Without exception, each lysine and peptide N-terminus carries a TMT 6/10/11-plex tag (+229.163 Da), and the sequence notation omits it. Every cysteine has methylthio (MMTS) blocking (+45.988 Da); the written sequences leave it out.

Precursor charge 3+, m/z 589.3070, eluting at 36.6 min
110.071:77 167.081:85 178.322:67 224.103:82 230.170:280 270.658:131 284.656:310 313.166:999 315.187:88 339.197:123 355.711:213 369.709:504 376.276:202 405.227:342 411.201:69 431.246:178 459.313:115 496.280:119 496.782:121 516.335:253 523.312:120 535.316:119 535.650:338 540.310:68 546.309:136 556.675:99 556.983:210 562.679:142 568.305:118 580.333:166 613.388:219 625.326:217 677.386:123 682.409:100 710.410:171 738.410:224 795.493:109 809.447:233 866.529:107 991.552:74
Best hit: SNHGLAIS[Phospho]PGM[Oxidation]K
Probability: 99%
Modified residues: phosphorylation on S8 and oxidation on M11 | Molecular formula: C67[13C]8H127N18[15N]2O24PS | Monoisotopic mass: 1764.9000 Da | Precursor mass error: -0.4 ppm | Bonds covered: 9 of 11 | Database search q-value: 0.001 | Protein match: MAP kinase-activated protein kinase 2 (Mapkapk2, P49138) | Taxon: Mus musculus | Order not fixed by the main ion series: S1-N2, I7-S8
Fragment matches: 313.166 b4^2, 369.709 b5^2, 405.227 b6^2, 284.656 b3^2, 230.170 cleaved tag, 516.335 y3-CH4SO, 809.447 b6, 738.410 b5, 613.388 y4-CH4SO, 625.326 b4, 376.276 y1, 431.246 b2, 710.410 a5, 580.333 y3, 677.386 y4, 339.197 y4^2, 496.782 b8-H3PO4^2+i, 523.312 y2, 496.280 b8-H3PO4^2, 568.305 b3, 459.313 y2-CH4SO, 110.071 imm(H), 991.552 b8-H3PO4, 540.310 a3

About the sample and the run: Sample from Mus musculus. Sample conditions: strain: C57BL/6J; material: quadriceps muscle; extract: TiO2 phosphopeptide enrichment (acetyl-lysine flow-through); sex: male; mixed groups: young, aged, aged + Corylin, pooled reference. Digestion was done with trypsin. Instrument used: Orbitrap Fusion Lumos.